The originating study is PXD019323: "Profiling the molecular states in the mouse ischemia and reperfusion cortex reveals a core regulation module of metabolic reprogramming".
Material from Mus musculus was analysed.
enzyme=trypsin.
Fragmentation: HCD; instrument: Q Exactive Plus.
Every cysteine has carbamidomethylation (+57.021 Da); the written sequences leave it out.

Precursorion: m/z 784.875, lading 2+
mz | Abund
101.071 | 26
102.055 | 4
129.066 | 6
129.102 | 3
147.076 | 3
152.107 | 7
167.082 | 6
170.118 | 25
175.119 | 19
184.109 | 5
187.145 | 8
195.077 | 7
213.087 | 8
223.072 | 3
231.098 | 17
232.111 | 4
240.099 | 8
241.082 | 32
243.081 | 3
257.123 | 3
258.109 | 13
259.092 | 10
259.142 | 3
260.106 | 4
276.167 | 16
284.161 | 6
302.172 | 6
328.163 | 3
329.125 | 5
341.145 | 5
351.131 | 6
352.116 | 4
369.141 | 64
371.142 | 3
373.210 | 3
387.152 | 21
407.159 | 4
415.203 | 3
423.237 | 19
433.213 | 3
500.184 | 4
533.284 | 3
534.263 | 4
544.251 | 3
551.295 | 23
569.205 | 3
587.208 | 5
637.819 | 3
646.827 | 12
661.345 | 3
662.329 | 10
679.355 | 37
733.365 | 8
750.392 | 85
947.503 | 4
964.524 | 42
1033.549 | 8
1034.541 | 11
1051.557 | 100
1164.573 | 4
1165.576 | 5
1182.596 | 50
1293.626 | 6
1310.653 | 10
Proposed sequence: EEQMSK(hib)AQQFTR
Assignment confidence: 0.90
Calculated mass: 1567.7301 Da
Matched intensity: 83%
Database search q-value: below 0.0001
From protein: Acyl-coenzyme A thioesterase THEM4 (Them4, Q3UUI3)
Position in protein: 93-104
Precursor neutral mass: 1567.735 Da
Order not fixed by the main ion series: none
Fragment assignments: imm(Q) (101.071); a1 (102.055); y1 (175.119); a2 (231.098); int QM-28 (232.111); int EQ-18 (240.099); b2-18 (241.082); int QQ (257.123); int EQ (258.109); b2 (259.092); y2-17 (259.142); int QM (260.106); y2 (276.167); int SK(hib)-18 (284.161); int SK(hib) (302.172); int AQQ (328.163); b3-18 (369.141); int SK(hib)A (373.210); b3 (387.152); int MSK(hib)-18 (415.203); y3 (423.237); int MSK(hib) (433.213); b4-18 (500.184); y4-18 (533.284); y4-17 (534.263); y4 (551.295); y10-18(2+) (646.827); y5-18 (661.345); y5-17 (662.329); y5 (679.355); y6-17 (733.365); y6 (750.392); y7-17 (947.503); y7 (964.524); y8-18 (1033.549); y8 (1051.557); y9-17 (1165.576); y9 (1182.596); y10-17 (1293.626); y10 (1310.653)